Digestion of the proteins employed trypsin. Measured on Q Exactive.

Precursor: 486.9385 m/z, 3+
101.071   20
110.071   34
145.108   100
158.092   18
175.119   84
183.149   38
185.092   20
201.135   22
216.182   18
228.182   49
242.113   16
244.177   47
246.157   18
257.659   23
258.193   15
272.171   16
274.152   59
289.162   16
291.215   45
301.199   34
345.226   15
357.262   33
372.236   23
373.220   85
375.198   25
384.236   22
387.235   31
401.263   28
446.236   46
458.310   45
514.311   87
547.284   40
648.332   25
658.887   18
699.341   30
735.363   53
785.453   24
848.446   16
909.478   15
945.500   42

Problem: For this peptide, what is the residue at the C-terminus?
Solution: R, arginine.

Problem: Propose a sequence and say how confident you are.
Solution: [Acetyl]-AQK[iTRAQ4plex]PLSTTAAER (confidence 99%)

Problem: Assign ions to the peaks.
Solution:
imm(Q): 101.071
cleaved tag: 145.108
y1-NH3: 158.092
y1: 175.119
b2: 242.113
b3++: 257.659
y3: 375.198
y4: 446.236
b3: 514.311
y5: 547.284
y6: 648.332
y7: 735.363
y8: 848.446
y9: 945.500

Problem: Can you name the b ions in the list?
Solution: b2 and b3.